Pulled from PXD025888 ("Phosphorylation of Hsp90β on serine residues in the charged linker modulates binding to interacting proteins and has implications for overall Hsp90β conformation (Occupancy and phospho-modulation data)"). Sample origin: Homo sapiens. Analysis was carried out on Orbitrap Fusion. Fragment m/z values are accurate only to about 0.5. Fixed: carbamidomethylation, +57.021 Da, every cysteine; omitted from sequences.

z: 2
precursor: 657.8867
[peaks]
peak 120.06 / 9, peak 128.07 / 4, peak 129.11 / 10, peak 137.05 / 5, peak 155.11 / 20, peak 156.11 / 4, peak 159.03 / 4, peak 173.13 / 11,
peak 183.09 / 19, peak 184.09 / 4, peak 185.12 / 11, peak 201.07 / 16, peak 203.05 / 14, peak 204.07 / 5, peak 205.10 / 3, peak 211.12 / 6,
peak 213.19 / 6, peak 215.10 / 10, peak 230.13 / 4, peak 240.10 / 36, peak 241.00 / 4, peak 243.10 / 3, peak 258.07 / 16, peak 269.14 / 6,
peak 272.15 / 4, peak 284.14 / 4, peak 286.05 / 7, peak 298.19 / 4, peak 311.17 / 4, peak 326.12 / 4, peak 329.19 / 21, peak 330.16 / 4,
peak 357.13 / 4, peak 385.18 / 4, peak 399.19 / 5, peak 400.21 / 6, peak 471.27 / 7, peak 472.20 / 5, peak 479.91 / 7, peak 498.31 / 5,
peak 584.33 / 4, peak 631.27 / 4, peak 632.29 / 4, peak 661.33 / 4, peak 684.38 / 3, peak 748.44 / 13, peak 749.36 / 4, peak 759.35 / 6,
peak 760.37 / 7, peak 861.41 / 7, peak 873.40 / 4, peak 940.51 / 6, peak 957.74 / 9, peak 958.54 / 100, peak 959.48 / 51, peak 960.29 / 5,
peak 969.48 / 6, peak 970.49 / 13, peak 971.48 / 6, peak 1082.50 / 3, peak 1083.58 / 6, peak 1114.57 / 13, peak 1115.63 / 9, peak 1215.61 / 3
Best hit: VTGVPLSYLLSR(+10), 99%
Error: +0.4 ppm | Explained intensity: 60% | Backbone bonds with an ion: 11 of 11 | Taxon: Homo sapiens
Ion assignments:
185.12,y1
272.15,y2
385.18,y3
498.31,y4
661.33,y5
748.44,y6
861.41,y7
958.54,y8
479.91,y8++
1114.57,y10
1215.61,y11
201.07,b2
258.07,b3
357.13,b4
940.51,y8-H2O
183.09,b2-H2O
240.10,b3-H2O
173.13,a2
230.13,a3
329.19,a4
749.36,y6 isotope
959.48,y8 isotope
1115.63,y10 isotope